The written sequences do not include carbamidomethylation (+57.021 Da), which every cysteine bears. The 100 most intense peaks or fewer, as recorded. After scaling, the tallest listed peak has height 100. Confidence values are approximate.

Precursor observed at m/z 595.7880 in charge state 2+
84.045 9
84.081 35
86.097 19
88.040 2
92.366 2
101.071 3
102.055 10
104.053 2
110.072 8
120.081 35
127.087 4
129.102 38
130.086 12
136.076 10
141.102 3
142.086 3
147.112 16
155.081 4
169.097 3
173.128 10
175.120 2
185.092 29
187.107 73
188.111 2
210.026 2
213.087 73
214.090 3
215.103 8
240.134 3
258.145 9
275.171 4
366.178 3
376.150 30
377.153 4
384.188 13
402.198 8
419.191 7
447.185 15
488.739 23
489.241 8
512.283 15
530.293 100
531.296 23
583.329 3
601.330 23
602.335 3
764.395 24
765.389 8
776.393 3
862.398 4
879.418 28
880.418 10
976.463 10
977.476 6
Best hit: DVPDYAPGTQK
Estimated confidence: almost certain
Theoretical neutral mass: 1189.5615 Da
Precursor mass error: -0.1 ppm
Explained intensity: 83%
Backbone bonds with an ion: 7 of 10
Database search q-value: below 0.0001
Taxon: Glycine max
Neutral mass: 1189.561 Da
Peak annotations: 530.293 y5, 187.107 a2, 213.087 internal-PD, 129.102 y1-H2O, 84.081 imm. K-NH3, 376.150 internal-PDY, 185.092 internal-PD-CO, 879.418 y8, 764.395 y7, 488.739 y9^2, 601.330 y6, 531.296 y5+i, 147.112 y1, 447.185 internal-PDYA, 512.283 y5-H2O, 384.188 internal-PGTQ, 130.086 y1-NH3, 880.418 y8+i, 136.076 imm. Y, 976.463 y9, 84.045 imm. Q-NH3, 258.145 y2-NH3, 215.103 b2, 489.241 y9^2+i, 155.081 internal-PG, 275.171 y2, 377.153 internal-PDY+i, 862.398 y8-NH3, 127.087 internal-PG-CO, 169.097 internal-AP, 141.102 internal-AP-CO, 101.071 imm. Q, 214.090 internal-PD+i, 602.335 y6+i, 188.111 a2+i, 88.040 a1

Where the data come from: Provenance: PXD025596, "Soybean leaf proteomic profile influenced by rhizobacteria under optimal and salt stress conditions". The sample is from Glycine max. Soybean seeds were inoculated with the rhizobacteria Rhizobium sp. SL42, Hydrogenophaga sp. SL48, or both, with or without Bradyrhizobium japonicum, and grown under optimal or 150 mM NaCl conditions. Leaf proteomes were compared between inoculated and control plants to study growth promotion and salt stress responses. Leaf protein extracted with a plant total protein kit after methanol/acetone washes, tryptic digestion, shotgun LC-MS/MS on Orbitrap, Mascot search against soybean RefSeq. The sample: material: leaf; setting: growth chamber, vermiculite; time: 28 days after planting. Digestion protease: trypsin. Analysis was carried out on Q Exactive HF.